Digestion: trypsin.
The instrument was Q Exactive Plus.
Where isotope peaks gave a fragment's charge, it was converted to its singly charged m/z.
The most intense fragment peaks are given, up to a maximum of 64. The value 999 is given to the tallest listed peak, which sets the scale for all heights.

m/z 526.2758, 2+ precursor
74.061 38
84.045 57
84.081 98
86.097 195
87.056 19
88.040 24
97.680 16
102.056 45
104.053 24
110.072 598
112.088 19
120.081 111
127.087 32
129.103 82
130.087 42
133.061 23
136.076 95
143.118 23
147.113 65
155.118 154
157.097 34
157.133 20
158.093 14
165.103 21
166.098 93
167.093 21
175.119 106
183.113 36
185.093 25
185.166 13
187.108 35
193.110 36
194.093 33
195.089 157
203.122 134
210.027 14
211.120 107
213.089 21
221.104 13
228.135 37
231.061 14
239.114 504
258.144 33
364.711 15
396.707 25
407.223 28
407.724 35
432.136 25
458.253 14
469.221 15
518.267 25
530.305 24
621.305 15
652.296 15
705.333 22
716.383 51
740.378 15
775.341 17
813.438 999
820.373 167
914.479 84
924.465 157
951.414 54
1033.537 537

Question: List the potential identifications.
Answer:
#1 HTPWNAVAR (firm)

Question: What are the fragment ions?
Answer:
- imm(T), 74.06
- imm(N), 87.06
- imm(H), 110.07
- imm(R-NH3), 112.09
- y_1-NH3, 158.09
- y_1, 175.12
- a_2, 211.12
- b_2-H2O, 221.10
- b_2, 239.11
- y_7^2, 407.22
- internal-PWNA, 469.22
- y_5, 530.31
- y_6, 716.38
- y_7, 813.44
- y_8, 914.48